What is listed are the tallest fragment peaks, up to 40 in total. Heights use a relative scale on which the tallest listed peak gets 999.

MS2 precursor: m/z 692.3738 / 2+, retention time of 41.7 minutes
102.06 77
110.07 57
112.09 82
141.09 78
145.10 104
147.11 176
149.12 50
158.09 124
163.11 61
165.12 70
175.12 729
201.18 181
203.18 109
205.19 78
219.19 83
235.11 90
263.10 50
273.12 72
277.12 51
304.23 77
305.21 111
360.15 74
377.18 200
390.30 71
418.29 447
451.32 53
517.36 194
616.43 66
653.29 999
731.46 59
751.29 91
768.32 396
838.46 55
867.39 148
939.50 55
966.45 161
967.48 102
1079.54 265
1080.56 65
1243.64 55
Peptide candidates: {"[+304.2054]-LVVN[+0.9840]FESDR": "99%"}
Modified residues: an iTRAQ 8-plex tag on the N-terminus and deamidation on N4; Monoisotopic mass: 1382.7348 Da; Precursor error: -1.3 ppm; Backbone bonds with an ion: 6 of 8; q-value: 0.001; Neutral mass: 1382.733 Da
Explained peaks:
102.06 77 imm. E
110.07 57 ?
112.09 82 imm. R-NH3
141.09 78 ?
145.10 104 ?
147.11 176 ?
149.12 50 ?
158.09 124 y1-NH3
163.11 61 ?
165.12 70 ?
175.12 729 y1
201.18 181 ?
203.18 109 ?
205.19 78 ?
219.19 83 ?
235.11 90 int(N[+0.9840]F-CO)
263.10 50 int(N[+0.9840]F)
273.12 72 y2-NH3
277.12 51 int(FE)
304.23 77 ?
305.21 111 ?
360.15 74 y3-NH3
377.18 200 y3
390.30 71 a1
418.29 447 b1
451.32 53 ?
517.36 194 b2
616.43 66 b3
653.29 999 y5
731.46 59 b4
751.29 91 y6-NH3
768.32 396 y6
838.46 55 ?
867.39 148 y7
939.50 55 ?
966.45 161 y8
967.48 102 ?
1079.54 265 ?
1080.56 65 ?
1243.64 55 ?

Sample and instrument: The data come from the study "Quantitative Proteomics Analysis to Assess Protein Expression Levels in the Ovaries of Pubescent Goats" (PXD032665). The sample was obtained from Capra hircus. Experimental condition: strain: Anhui white goat; material: ovary; itraq mix: prepubertal and pubertal ovaries. Digestion protease: trypsin. Source instrument: Q Exactive HF.